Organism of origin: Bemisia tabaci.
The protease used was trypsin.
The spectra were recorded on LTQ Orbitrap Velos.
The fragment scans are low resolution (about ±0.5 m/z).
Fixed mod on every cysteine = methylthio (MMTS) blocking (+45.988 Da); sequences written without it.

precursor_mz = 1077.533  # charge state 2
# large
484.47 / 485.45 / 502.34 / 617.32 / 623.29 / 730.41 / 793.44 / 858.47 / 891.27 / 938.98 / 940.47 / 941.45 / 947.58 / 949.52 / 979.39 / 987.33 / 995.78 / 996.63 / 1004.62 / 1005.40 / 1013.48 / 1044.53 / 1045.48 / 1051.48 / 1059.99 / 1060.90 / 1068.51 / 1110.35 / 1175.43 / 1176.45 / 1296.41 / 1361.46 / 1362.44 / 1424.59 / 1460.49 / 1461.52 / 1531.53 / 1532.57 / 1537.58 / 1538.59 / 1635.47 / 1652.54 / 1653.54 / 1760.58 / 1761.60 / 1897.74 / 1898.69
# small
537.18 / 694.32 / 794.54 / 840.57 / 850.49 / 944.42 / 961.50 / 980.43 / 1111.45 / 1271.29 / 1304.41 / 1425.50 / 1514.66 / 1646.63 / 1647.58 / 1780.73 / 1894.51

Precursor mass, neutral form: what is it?
2153.051 Da, obtained as 2 × (m/z − 1.00728).

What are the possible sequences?
KKHNDAVGEMGEQIDQLNK - 99%

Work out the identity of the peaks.
502.34 = y4, 617.32 = y5, 623.29 = b5, 694.32 = b6, 730.41 = y6, 793.44 = b7, 794.54 = b7+i, 840.57 = y7-18, 850.49 = b8, 858.47 = y7, 940.47 = y17-18(2+), 947.58 = b17(2+), 949.52 = y17(2+), 961.50 = b9-18, 979.39 = b9, 980.43 = b9+i, 987.33 = y8, 1004.62 = b18(2+) or y18-18(2+), 1013.48 = y18(2+), 1044.53 = y9, 1045.48 = y9+i, 1068.51 = precursor-18(2+), 1110.35 = b10, 1111.45 = b10+i, 1175.43 = y10, 1176.45 = y10+i, 1296.41 = b12, 1304.41 = y11, 1361.46 = y12, 1362.44 = y12+i, 1424.59 = b13, 1425.50 = b13+i, 1460.49 = y13, 1461.52 = y13+i, 1514.66 = y14-17, 1531.53 = y14, 1532.57 = y14+i, 1537.58 = b14, 1538.59 = b14+i, 1635.47 = b15-17, 1646.63 = y15, 1647.58 = y15+i, 1652.54 = b15, 1653.54 = b15+i, 1760.58 = y16, 1761.60 = y16+i, 1780.73 = b16, 1897.74 = y17, 1898.69 = y17+i

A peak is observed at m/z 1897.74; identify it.
That's y17 at m/z 1897.74, in other words the last 17 residues (HNDAVGEMGEQIDQLNK), charge 1+.